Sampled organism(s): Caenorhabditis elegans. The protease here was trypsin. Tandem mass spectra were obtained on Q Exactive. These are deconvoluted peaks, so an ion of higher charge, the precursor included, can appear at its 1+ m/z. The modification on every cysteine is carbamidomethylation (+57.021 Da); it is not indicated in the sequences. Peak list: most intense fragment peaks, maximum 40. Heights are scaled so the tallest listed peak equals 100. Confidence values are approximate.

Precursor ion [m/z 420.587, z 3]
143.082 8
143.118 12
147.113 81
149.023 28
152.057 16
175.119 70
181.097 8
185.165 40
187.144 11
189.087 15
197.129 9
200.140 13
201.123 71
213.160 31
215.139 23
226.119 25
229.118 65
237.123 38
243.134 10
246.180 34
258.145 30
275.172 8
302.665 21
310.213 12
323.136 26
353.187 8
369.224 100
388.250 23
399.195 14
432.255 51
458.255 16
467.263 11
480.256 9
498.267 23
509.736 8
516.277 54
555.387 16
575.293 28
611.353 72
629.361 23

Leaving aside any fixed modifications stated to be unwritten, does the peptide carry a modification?
Modifications to report: none.

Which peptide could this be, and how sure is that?
* PQVAAHTPLVVK (high)

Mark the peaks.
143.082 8 unassigned
143.118 12 unassigned
147.113 81 y1
149.023 28 unassigned
152.057 16 unassigned
175.119 70 unassigned
181.097 8 unassigned
185.165 40 unassigned
187.144 11 unassigned
189.087 15 unassigned
197.129 9 unassigned
200.140 13 unassigned
201.123 71 unassigned
213.160 31 unassigned
215.139 23 unassigned
226.119 25 b2
229.118 65 unassigned
237.123 38 unassigned
243.134 10 unassigned
246.180 34 y2
258.145 30 unassigned
275.172 8 unassigned
302.665 21 b6++
310.213 12 PLV internal
323.136 26 unassigned
353.187 8 b7++
369.224 100 unassigned
388.250 23 y7-H2O++
399.195 14 unassigned
432.255 51 unassigned
458.255 16 b9++
467.263 11 b5
480.256 9 unassigned
498.267 23 unassigned
509.736 8 unassigned
516.277 54 unassigned
555.387 16 y5
575.293 28 unassigned
611.353 72 unassigned
629.361 23 unassigned